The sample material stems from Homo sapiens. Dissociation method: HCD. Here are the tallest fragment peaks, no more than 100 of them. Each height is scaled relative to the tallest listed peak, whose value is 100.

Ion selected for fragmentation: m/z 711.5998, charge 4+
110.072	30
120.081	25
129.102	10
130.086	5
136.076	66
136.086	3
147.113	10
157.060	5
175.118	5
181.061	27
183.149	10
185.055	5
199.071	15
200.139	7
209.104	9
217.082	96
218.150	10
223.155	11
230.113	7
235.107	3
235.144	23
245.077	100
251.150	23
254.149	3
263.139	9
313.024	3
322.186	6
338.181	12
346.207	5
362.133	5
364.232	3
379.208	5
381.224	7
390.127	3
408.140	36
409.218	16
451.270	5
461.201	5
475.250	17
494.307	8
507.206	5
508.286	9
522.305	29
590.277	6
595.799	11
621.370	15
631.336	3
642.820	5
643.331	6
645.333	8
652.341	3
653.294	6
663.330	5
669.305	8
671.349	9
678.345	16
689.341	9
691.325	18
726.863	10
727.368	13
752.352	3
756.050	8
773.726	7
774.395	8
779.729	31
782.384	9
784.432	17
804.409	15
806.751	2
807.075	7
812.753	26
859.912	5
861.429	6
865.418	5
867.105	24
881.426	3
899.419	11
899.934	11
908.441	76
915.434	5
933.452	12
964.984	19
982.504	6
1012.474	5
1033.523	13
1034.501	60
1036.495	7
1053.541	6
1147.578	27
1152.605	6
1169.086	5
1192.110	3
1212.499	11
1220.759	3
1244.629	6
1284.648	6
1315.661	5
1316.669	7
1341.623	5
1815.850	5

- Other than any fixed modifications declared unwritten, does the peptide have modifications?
  No, there is none to report.

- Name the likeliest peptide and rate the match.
  DEYVASLHLPTFDAHLTELTDEQAK (99%)

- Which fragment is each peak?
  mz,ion
110.072,Imm-H
120.081,Imm-F
129.102,y1-H2O
130.086,y1-NH3
136.076,Imm-Y
147.113,y1
200.139,y2-H2O
209.104,int AH
217.082,a2
218.150,y2
223.155,int LH-CO
235.144,int YV-CO
245.077,b2
251.150,int LH
263.139,int YV
322.186,int AHL
338.181,int SLH
346.207,y3
364.232,int LHL
390.127,b3-H2O
408.140,b3
409.218,int ASLH
451.270,int SLHL
461.201,int PTFD
475.250,y4
507.206,b4
590.277,y5
642.820,y11(2+)
678.345,y12(2+)
689.341,y18(3+)
691.325,y6
756.050,y20(3+)
779.729,y21(3+)
804.409,y7
812.753,y22(3+)
859.912,y15(2+)
867.105,y23(3+)
899.934,y16-NH3(2+)
908.441,y16(2+)
933.452,y8
964.984,y17(2+)
1033.523,y18(2+)
1034.501,y9
1147.578,y10
1169.086,y21(2+)
1284.648,y11
1815.850,y16

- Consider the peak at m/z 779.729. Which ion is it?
  m/z 779.729 is y21(3+): the last 21 residues (ASLHLPTFDAHLTELTDEQAK), charge 3+.

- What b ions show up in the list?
  b2, b3 and b4.